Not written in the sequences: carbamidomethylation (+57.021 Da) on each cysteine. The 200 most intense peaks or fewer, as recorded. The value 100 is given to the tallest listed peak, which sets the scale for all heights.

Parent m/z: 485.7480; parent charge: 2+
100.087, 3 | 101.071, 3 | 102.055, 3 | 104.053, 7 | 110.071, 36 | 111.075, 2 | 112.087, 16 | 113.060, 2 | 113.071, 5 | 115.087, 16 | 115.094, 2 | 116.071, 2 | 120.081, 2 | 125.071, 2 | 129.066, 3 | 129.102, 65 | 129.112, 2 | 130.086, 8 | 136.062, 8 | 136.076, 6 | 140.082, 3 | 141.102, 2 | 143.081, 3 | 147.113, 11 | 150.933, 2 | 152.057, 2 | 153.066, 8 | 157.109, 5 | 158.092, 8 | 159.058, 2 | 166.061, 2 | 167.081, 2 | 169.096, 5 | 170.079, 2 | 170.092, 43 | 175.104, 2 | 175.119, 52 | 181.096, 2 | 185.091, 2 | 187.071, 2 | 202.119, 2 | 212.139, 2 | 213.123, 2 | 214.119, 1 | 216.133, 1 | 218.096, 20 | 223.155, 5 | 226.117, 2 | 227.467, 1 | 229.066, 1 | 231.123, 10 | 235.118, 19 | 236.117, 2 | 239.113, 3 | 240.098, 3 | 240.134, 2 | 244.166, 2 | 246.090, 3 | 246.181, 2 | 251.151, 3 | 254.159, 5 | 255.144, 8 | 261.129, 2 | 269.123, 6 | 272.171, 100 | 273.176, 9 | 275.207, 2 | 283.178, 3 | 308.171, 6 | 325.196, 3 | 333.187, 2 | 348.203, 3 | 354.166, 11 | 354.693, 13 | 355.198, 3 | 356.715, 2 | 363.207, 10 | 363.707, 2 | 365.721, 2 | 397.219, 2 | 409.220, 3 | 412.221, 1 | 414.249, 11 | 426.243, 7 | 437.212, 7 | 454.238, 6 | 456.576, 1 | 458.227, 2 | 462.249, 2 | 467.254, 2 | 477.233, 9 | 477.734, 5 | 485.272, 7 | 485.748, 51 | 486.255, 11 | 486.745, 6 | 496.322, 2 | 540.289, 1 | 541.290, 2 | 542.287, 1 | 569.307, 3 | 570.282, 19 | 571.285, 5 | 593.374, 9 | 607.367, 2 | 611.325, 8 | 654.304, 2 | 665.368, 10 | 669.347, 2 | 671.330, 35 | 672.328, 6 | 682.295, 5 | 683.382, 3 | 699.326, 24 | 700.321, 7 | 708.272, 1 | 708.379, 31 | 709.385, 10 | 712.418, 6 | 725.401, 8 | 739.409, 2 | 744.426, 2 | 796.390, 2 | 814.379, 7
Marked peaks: {"102.06": "imm. E", "104.05": "imm. M", "112.09": "imm. R-NH3", "129.11": "imm. R", "157.11": "y_1-H2O+", "158.09": "y_1-NH3+", "175.12": "y_1+", "218.10": "a_2+", "229.07": "b_2-NH3+", "246.09": "b_2+", "254.16": "y_2-H2O+", "255.14": "y_2-NH3+", "272.17": "y_2+", "273.18": "y_2+ 13C", "325.20": "int PAR", "354.69": "y_6-NH3++", "355.20": "y_6-NH3++ 13C", "363.21": "y_6++", "363.71": "y_6++ 13C", "454.24": "int PARE", "477.23": "precursor-NH3++", "477.73": "precursor-NH3++ 13C", "485.75": "precursor++", "540.29": "y_4-NH3+", "542.29": "a_5+", "570.28": "b_5+", "571.29": "b_5+ 13C", "611.33": "y_5-NH3+", "671.33": "a_6+", "672.33": "a_6+ 13C", "682.30": "b_6-NH3+", "699.33": "b_6+", "708.38": "y_6-NH3+", "709.39": "y_6-NH3+ 13C", "725.40": "y_6+", "796.39": "b_7+"}
Assignment: NMPAREPR 85%
PTMs: none
Formula: C39H67N15O12S
Theoretical neutral mass: 969.4814 Da
Precursor error: +0.0 ppm
From protein: Carbamoyl phosphate synthase arginine-specific small chain (arg-2, P22572)
Location: 38-45
Species: Neurospora crassa
Observed mass: 969.481 Da

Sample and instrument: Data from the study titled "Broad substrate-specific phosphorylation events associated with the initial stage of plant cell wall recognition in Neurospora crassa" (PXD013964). The sample material stems from Neurospora crassa. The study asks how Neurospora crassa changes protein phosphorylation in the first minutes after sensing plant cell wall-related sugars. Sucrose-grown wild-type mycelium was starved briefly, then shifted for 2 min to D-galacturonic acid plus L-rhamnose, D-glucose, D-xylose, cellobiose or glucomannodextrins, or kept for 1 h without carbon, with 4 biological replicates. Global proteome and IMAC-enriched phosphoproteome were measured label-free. Sample conditions: strain: FGSC 2489; genotype: wild type; medium: Vogel's salts, pre-grown on 2% sucrose; treatment: glucomannodextrins; dose: 2 mM; time: 2 minute. The protease here was trypsin. Measured on Q Exactive.